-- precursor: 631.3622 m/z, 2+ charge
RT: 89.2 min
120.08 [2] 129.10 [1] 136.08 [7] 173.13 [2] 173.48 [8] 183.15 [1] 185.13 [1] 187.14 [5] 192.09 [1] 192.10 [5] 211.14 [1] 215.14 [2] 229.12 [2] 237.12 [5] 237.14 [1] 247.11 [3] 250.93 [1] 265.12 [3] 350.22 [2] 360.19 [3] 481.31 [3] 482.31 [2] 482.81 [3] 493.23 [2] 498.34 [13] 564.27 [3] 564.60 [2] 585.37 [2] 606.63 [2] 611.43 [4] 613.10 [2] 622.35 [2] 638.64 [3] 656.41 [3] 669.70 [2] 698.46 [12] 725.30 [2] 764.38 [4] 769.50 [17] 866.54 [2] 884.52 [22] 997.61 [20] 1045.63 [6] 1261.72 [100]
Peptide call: YTLDASLPLRL [99%]
Share of listed intensity explained: 81%
Cleavages seen: 6 of 10
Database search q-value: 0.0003
Precursor neutral mass: 1260.710 Da
Identified fragments: prec 1261.72; y8 884.52; y9 997.61; y7 769.50; y4 498.34; y6 698.46; immonium Y 136.08; internal-TL-CO 187.14; a2 237.12; y5 611.43; b7 764.38; b5 564.27; y4-NH3 481.31; b2-H2O 247.11; b2 265.12; b3-H2O 360.19; prec-H2O^2 622.35; internal-LD 229.12; b4 493.23; internal-TL 215.14; internal-LP 211.14; internal-LP-CO 183.15

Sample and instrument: The material is from Homo sapiens. Recorded for this sample: run type: fraction series; strain: SK-N-MC expressing HLA-A*02:01; material: cells; health: Ewing sarcoma; treatment: untreated; extract: HLA class I peptides (bb7.2 immunoprecipitation); fraction: 5. Take into account that no protease digestion was applied to these peptides. Instrument for these spectra: Orbitrap Fusion.